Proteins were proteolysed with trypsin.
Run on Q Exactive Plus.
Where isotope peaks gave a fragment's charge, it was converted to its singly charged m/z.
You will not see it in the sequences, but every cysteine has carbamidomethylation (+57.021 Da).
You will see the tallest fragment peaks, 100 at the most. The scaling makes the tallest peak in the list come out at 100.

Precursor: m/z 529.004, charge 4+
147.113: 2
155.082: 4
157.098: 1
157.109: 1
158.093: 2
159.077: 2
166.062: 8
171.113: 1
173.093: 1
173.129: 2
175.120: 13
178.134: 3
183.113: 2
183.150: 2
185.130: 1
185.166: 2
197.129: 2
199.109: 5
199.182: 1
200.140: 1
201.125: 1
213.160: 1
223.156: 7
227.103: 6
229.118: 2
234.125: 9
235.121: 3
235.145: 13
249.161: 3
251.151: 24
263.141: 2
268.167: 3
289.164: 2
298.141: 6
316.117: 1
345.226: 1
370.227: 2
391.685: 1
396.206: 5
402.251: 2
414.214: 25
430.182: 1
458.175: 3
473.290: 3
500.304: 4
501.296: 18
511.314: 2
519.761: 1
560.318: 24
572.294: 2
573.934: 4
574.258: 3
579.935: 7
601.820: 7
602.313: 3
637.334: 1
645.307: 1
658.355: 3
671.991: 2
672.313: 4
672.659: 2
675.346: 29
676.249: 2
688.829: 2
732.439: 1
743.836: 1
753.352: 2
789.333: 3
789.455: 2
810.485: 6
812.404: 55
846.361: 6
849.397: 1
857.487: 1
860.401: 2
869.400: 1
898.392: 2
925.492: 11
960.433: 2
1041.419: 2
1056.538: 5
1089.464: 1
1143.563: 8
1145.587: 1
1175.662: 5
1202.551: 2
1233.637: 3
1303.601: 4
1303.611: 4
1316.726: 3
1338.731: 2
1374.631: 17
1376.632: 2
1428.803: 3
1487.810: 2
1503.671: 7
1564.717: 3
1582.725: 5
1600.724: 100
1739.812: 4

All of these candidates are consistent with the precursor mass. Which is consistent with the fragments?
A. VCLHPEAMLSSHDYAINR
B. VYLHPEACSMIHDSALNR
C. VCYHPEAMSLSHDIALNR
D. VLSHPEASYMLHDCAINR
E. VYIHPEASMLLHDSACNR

B, which is VYLHPEACSMIHDSALNR. How many b and y ions does each candidate match? 5 for A, 18 for B, 6 for C, 6 for D and 11 for E.

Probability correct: 0.99
Fragment assignments:
  157.109 y1-H2O
  158.093 y1-NH3
  159.077 internal SA
  175.120 y1
  185.130 internal AL
  199.109 internal PE-CO
  223.156 internal LH-CO
  227.103 internal PE
  235.121 internal HP
  235.145 a2
  251.151 internal LH
  263.141 b2
  289.164 y2
  298.141 internal PEA
  402.251 y3
  414.214 internal YLH
  458.175 internal PEAC
  473.290 y4
  519.761 y9-H2O++
  560.318 y5
  572.294 y10++
  579.935 y15+++
  671.991 y17+++
  675.346 y6
  676.249 internal PEACSM
  743.836 y13-NH3++
  812.404 y7
  860.401 y15-H2O++
  869.400 y15++
  925.492 y8
  1056.538 y9
  1143.563 y10
  1303.601 y11
  1374.631 y12
  1503.671 y13
  1582.725 y14-H2O
  1600.724 y14